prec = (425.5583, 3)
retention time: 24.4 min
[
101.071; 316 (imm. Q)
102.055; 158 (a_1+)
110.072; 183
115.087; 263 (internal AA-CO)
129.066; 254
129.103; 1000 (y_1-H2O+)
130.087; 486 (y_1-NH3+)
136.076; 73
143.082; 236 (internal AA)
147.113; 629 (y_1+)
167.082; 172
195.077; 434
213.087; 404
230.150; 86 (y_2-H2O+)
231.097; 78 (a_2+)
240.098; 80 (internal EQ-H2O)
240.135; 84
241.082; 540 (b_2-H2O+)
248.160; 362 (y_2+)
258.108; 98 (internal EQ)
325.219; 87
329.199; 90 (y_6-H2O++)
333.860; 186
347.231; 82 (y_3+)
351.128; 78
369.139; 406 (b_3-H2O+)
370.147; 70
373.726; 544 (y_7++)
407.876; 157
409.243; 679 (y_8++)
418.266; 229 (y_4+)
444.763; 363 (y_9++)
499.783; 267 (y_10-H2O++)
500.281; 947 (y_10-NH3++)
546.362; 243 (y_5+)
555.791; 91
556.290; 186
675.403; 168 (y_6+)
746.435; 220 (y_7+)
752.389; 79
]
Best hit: EEQAAAEKAVTK
Estimated probability: 0.99
Mods: none
Formula: C53H91N15O21
Calculated mass: 1273.6514 Da
Precursor error: +1.3 ppm
Share of listed intensity explained: 77%
Bond coverage: 9 of 11
Order not fixed by the main ion series: E1-Q3

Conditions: Species sampled: Homo sapiens. Sample conditions: method: Q Exactive, LC-MS/MS. The proteins were cleaved with trypsin. Dissociation method: HCD.